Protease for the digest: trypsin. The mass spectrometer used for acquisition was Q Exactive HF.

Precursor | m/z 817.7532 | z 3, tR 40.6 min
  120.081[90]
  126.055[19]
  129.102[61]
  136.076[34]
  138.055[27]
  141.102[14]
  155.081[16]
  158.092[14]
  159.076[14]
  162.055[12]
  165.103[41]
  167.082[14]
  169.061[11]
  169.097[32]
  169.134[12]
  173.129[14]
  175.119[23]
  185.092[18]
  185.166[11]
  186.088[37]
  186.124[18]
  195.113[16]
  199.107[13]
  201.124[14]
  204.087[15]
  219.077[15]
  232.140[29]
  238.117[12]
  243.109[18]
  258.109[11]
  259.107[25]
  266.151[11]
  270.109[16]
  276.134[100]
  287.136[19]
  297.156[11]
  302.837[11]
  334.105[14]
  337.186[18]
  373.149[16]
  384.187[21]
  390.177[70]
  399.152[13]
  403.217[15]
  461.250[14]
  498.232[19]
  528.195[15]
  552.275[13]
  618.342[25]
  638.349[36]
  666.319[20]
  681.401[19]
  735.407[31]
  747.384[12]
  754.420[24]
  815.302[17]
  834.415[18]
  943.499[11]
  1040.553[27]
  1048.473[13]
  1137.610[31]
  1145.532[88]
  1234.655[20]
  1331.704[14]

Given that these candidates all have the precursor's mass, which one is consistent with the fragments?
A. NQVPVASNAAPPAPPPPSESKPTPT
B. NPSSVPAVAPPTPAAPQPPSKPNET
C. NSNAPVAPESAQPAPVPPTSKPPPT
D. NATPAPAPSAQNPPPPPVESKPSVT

The answer is NATPAPAPSAQNPPPPPVESKPSVT, option D. Matched b and y ion counts: 2 for A, 0 for B, 1 for C and 12 for D.

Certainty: 0.99
Explained peaks: 186.088 b2; 1137.610 y11; 1040.553 y10; 618.342 y6; 384.187 b4; 1234.655 y12; 287.136 b3; 270.109 b3-NH3; 403.217 y4; 158.092 a2; 201.124 y2-H2O; 1331.704 y13; 552.275 b6; 747.384 y7; 169.061 b2-NH3; 943.499 y9